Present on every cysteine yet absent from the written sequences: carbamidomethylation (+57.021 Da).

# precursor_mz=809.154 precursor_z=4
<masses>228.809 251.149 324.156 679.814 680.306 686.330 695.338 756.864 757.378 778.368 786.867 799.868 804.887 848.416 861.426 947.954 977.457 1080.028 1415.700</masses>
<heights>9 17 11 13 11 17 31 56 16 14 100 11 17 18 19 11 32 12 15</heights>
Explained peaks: 848.416 is y7, 977.457 is y8 +E, 1415.700 is y12, 251.149 is b2 +LH, 804.887 is b14^2, 861.426 is b15^2 +L, 324.156 is internal PPE
Peptide candidates:
- LHSNYFRPGGVHQDLPPELVEDIDTWAK [possible]
Observed mass: 3232.587 Da

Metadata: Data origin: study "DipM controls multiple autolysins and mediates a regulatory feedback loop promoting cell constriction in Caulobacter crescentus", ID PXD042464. Source organism: Caulobacter vibrioides. Experimental condition: strain: NA1000 derivative; material: cells; extract: anti-FLAG co-immunoprecipitation after formaldehyde crosslinking. The proteins had been digested by trypsin. Data were collected with HCD fragmentation on Q Exactive Plus.